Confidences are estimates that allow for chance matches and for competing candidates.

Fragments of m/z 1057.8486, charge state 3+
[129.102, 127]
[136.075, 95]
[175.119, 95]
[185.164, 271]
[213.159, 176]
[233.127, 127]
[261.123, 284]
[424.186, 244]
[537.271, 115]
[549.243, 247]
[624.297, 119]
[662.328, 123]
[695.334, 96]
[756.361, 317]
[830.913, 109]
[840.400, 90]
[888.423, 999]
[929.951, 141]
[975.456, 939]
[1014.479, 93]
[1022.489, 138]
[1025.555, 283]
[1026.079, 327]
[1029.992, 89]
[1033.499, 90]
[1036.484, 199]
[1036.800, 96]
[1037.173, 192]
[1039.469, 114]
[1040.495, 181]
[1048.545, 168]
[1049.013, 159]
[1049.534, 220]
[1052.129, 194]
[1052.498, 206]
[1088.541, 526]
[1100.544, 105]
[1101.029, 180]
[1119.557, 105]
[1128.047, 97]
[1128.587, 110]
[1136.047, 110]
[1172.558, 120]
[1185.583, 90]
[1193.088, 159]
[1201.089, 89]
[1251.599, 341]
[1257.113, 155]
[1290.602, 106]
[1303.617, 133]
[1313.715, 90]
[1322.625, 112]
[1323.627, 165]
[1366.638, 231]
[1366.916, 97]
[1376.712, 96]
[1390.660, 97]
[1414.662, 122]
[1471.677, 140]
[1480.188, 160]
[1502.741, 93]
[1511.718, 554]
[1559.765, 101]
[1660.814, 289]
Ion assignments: 549.243 [y4]; 662.328 [y5 +I]; 888.423 [y7 +PE]; 975.456 [y8 +S]; 1088.541 [y9 +L]; 1251.599 [y10 +Y]; 1414.662 [y11 +Y]; 1511.718 [y12 +P]; 756.361 [y12++]; 1022.489 [y17++]; 1136.047 [y19++ +AR]; 1257.113 [y21++ +EL]; 1322.625 [y22++ +M]; 1480.188 [y25++ +NNS]; 213.159 [b2 +VL]; 1128.587 [b10]; 695.334 [b12++ +TC[Carbamidomethyl]]; 1502.741 [b13 +I]; 1559.765 [b14 +G]; 1660.814 [b15 +T]; 830.913 [b15++]; 129.102 [y1-H2O]; 1471.677 [y25-NH3++]; 1033.499 [b18-H2O++]; 185.164 [a2]; 233.127 [PY-CO internal]; 261.123 [PY internal]; 424.186 [PYY internal]; 537.271 [PYYL internal]; 624.297 [PYYLS internal]; 136.075 [imm(Y)]
Peptide: VLNNSMELARTC[Carbamidomethyl]IGTPYYLSPEIC[Carbamidomethyl]QNK
Estimated probability: 99%
PTMs: carbamidomethylation on C12 and carbamidomethylation on C24; Formula: C136H219N37O44S3; Monoisotopic mass: 3170.5199 Da; Backbone bonds with an ion: 16 of 26; Measured neutral mass: 3170.524 Da; Order not shown by the fragments: V1-L2, N3-S5, E7-L8, A9-R10, T11-C12, P21-E22, C24-K27

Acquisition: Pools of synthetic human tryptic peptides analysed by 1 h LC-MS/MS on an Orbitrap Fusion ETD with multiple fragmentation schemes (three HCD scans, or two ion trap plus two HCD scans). Sample conditions: run type: standard. The experiment used HCD for fragmentation. The peptides are synthetic standards.